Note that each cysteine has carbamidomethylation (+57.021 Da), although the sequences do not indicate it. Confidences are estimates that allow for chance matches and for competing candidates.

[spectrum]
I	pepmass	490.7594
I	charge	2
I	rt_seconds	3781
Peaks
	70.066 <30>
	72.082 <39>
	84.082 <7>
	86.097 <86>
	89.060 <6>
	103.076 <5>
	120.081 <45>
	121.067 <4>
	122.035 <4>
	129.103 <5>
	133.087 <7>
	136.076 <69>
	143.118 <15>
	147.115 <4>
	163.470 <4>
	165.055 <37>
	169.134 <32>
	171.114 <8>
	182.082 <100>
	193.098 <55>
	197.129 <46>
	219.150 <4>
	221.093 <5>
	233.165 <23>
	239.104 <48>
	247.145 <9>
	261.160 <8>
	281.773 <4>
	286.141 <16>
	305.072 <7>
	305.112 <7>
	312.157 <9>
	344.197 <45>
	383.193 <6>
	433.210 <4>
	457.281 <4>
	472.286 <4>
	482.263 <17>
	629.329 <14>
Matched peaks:
182.082,y1 +Y
239.104,y2 +G
171.114,b2 +VA
286.141,b3 +D
383.193,b4 +P
482.263,b5 +V
629.329,b6 +F
221.093,y2-H2O
143.118,a2
169.134,int. PV-CO
197.129,int. PV
219.150,int. VF-CO
233.165,int. FI-CO
247.145,int. VF
261.160,int. FI
312.157,int. DPV
344.197,int. PVF
457.281,int. PVFI
70.066,immonium P
72.082,immonium V
86.097,immonium L/I
120.081,immonium F
136.076,immonium Y
Call: VADPVFIGY
Assignment confidence: 99%
Chemical formula: C48H69N9O13
Precursor mass error: +2.8 ppm
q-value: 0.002
Source protein: UDP-N-acetylglucosamine diphosphorylase (SMACR_12608, A0A8S9A7S6)
Position in protein: 268-276
Observed mass: 979.504 Da
Cleavage: one end was not made by the enzyme
Stretches of unproven order: V1-A2

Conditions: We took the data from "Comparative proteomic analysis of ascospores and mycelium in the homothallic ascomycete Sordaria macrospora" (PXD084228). The sample is from Sordaria macrospora. The sample: genotype: wild type; medium: SWG medium. Proteins were cut into peptides with trypsin. Instrument: Q Exactive HF (fragmentation by HCD).